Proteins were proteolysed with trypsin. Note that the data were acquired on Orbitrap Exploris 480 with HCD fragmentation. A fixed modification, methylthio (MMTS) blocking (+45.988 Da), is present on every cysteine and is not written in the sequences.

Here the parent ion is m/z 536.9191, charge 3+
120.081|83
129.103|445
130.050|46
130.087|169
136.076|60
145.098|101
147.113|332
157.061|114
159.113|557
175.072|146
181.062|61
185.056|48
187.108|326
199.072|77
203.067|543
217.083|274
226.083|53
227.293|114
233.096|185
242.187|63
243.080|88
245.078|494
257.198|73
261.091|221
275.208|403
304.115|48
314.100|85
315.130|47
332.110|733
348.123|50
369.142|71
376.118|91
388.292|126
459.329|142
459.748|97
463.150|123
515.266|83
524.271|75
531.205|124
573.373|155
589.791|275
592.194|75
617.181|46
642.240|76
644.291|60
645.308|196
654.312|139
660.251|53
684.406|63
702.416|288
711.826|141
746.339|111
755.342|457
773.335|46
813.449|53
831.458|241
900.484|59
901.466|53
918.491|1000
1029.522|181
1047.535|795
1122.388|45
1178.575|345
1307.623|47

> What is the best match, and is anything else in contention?
1. VSDEMESEENAIKK, 0.99

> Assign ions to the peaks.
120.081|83 [n/a]
129.103|445 [y1-18]
130.050|46 [n/a]
130.087|169 [y1-17]
136.076|60 [n/a]
145.098|101 [n/a]
147.113|332 [y1]
157.061|114 [n/a]
159.113|557 [a2]
175.072|146 [SD-28 internal]
181.062|61 [n/a]
185.056|48 [SD-18 internal]
187.108|326 [b2]
199.072|77 [ES-18 internal]
203.067|543 [SD internal]
217.083|274 [ES internal]
226.083|53 [n/a]
227.293|114 [n/a]
233.096|185 [EM-28 internal]
242.187|63 [IK internal]
243.080|88 [EM-18 internal]
245.078|494 [DE internal]
257.198|73 [y2-18]
261.091|221 [EM internal]
275.208|403 [y2]
304.115|48 [n/a]
314.100|85 [SDE-18 internal]
315.130|47 [ENA internal]
332.110|733 [SDE internal]
348.123|50 [MES internal]
369.142|71 [n/a]
376.118|91 [DEM internal]
388.292|126 [y3]
459.329|142 [y4]
459.748|97 [y8(2+)]
463.150|123 [SDEM internal]
515.266|83 [y9-18(2+)]
524.271|75 [y9(2+)]
531.205|124 [n/a]
573.373|155 [y5]
589.791|275 [y10(2+)]
592.194|75 [n/a]
617.181|46 [n/a]
642.240|76 [n/a]
644.291|60 [n/a]
645.308|196 [y11-18(2+)]
654.312|139 [y11(2+)]
660.251|53 [n/a]
684.406|63 [y6-18]
702.416|288 [y6]
711.826|141 [y12(2+)]
746.339|111 [y13-18(2+)]
755.342|457 [y13(2+)]
773.335|46 [n/a]
813.449|53 [y7-18]
831.458|241 [y7]
900.484|59 [y8-18]
901.466|53 [y8-17]
918.491|1000 [y8]
1029.522|181 [y9-18]
1047.535|795 [y9]
1122.388|45 [n/a]
1178.575|345 [y10]
1307.623|47 [y11]

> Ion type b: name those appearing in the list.
b2.